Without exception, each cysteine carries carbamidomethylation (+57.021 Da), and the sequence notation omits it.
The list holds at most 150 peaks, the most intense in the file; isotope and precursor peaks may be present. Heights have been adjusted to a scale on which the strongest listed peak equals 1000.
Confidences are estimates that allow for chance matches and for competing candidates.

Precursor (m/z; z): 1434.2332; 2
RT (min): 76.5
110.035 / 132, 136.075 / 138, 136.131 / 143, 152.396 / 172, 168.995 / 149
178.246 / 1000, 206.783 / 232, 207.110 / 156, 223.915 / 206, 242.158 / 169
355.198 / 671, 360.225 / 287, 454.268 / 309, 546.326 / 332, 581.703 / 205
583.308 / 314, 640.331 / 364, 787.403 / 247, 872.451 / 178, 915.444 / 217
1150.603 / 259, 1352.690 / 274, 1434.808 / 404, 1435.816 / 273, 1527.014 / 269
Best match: [+26.0157]-TLNVEGFQELSSLAAMFNELTSVNVK
How sure: 0.40
Neutral mass: 2866.452 Da
Annotation:
b3 355.198
y3 360.225
b4 454.268
y5 546.326
b5 583.308
b6 640.331
b7 787.403
b8 915.444
y10 1150.603
y12 1352.690

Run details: The sample is from Prevotella intermedia ATCC 25611 = DSM 20706. The protein sample was treated with trypsin for digestion. Mass spectrometer used: Orbitrap Fusion Lumos.